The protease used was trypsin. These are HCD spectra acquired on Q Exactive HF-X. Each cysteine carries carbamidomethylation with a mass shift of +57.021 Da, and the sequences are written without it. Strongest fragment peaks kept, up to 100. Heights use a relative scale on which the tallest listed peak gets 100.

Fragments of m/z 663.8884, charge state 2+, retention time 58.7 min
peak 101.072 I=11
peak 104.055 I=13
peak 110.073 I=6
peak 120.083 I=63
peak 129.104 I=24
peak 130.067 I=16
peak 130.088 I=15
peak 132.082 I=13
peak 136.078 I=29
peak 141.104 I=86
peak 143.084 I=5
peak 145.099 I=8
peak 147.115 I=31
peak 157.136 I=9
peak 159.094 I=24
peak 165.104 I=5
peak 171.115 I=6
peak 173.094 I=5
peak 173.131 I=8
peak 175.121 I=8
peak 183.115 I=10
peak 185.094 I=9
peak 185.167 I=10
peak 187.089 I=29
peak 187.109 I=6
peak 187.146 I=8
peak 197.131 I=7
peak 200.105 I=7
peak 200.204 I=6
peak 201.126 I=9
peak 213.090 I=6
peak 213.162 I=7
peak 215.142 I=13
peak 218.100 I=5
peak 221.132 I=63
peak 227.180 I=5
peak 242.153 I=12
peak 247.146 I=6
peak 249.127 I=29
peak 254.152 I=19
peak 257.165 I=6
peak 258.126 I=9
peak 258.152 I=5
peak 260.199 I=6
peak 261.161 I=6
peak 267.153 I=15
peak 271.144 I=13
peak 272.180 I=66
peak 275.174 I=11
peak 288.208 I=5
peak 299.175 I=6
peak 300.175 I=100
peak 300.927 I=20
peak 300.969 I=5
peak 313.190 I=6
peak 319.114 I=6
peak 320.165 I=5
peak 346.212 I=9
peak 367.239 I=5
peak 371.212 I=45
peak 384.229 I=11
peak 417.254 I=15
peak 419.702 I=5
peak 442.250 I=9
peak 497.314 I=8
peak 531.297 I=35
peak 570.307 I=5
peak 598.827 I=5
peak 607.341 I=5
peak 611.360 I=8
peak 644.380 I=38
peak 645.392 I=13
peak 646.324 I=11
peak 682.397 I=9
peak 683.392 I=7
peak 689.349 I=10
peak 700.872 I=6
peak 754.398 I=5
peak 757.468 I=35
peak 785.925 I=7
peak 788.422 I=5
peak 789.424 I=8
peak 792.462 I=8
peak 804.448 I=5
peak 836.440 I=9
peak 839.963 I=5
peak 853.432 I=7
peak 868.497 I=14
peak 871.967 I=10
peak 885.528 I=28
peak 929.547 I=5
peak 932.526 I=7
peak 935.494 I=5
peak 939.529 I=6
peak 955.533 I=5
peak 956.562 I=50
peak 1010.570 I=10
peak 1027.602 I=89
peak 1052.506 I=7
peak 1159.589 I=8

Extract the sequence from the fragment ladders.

Since the precursor at m/z 663.8884 has charge 2+, its neutral mass is 1325.762 Da.

The y-ion series, read from the C-terminus, with a start of 19.018 (water plus a proton):
y1 147.115: +128.097 = K
y2 275.174: +128.059 = Q
y3 346.212: +71.038 = A
y4 417.254: +71.042 = A
y5 531.297: +114.043 = N
y6 644.380: +113.083 = L/I
y7 757.468: +113.088 = L/I
y8 885.528: +128.060 = Q
y9 956.562: +71.034 = A
y10 1027.602: +71.040 = A
From the end of the y ladder to the whole peptide (MH+): 299.17 = perhaps L/I + W (order unknown)

b ladder (N-terminus first), start = proton (1.007):
b2 300.175: +299.168 = perhaps L/I + W (order unknown)
b3 371.212: +71.037 = A
b4 442.250: +71.038 = A
b5 570.307: +128.057 = Q
b6 683.392: +113.085 = L/I

That gives [299.168]AAQLLNAAQK; these steps do not settle the rest. Read L as L or I.

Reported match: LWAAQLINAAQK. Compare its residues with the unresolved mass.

299.168 Da is LW, whose residues add up to 299.163.
Calculated mass 1325.746 Da; observed 1325.762 Da.

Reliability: 99%
Explained peaks:
* 147.115 = y1
* 275.174 = y2
* 346.212 = y3
* 417.254 = y4
* 531.297 = y5
* 644.380 = y6
* 757.468 = y7
* 885.528 = y8
* 956.562 = y9
* 1027.602 = y10
* 607.341 = y11++
* 300.175 = b2
* 371.212 = b3
* 442.250 = b4
* 570.307 = b5
* 683.392 = b6
* 129.104 = y1-H2O
* 130.088 = y1-NH3
* 257.165 = y2-H2O
* 258.152 = y2-NH3
* 868.497 = y8-NH3
* 939.529 = y9-NH3
* 1010.570 = y10-NH3
* 598.827 = y11-NH3++
* 272.180 = a2
* 143.084 = internal-AA
* 200.105 = internal-AQ
* 227.180 = internal-LI
* 242.153 = internal-QL
* 258.126 = internal-WA
* 271.144 = internal-AAQ
* 299.175 = internal-INA
* 313.190 = internal-AQL
* 384.229 = internal-AAQL
* 101.072 = Q immonium
* 159.094 = W immonium